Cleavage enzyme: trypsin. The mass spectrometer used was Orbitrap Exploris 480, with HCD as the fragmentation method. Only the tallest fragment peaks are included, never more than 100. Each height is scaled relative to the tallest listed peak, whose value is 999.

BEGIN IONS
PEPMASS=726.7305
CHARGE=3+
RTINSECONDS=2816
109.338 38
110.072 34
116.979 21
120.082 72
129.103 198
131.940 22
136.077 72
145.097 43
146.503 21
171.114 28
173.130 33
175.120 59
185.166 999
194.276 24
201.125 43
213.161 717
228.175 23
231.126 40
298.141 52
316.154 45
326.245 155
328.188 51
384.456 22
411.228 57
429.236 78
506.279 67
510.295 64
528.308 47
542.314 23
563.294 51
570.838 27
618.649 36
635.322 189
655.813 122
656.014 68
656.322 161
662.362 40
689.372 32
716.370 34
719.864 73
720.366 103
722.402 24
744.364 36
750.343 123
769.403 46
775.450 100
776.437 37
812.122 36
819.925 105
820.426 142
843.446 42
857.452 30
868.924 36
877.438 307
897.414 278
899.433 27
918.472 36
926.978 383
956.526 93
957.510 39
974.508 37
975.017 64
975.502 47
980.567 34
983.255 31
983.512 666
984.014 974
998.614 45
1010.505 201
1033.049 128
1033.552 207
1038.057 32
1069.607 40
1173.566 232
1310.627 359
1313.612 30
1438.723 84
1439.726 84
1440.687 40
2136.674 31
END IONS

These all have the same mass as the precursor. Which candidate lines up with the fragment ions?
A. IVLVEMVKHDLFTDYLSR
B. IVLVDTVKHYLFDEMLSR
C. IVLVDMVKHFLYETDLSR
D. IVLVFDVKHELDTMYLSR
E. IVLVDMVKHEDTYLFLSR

Answer: B, IVLVDTVKHYLFDEMLSR. b and y ions matched in the spectrum: 7 for A, 19 for B, 9 for C, 7 for D and 8 for E.

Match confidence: very high
Annotation: imm(H) at 110.072, imm(F) at 120.082, imm(Y) at 136.077, internal TV-CO at 173.130, y1 at 175.120, a2 at 185.166, internal TV at 201.125, b2 at 213.161, internal VDT-H2O at 298.141, internal VDT at 316.154, b3 at 326.245, internal LVD at 328.188, internal LVDT at 429.236, y4 at 506.279, internal KHYL at 542.314, y5 at 635.322, y10(2+) at 655.813, y16(3+) at 656.014, y11(2+) at 719.864, y11(2+) M+1 at 720.366, y6 at 750.343, y12(2+) at 769.403, y13(2+) at 819.925, y13(2+) M+1 at 820.426, y14-NH3(2+) at 868.924, y14(2+) at 877.438, y7 at 897.414, y15(2+) at 926.978, y16-H2O(2+) at 974.508, y16-H2O(2+) M+1 at 975.017, y16(2+) at 983.512, y16(2+) M+1 at 984.014, y8 at 1010.505, y17(2+) at 1033.049, y17(2+) M+1 at 1033.552, y9 at 1173.566, y10 at 1310.627, y11 at 1438.723, y11 M+1 at 1439.726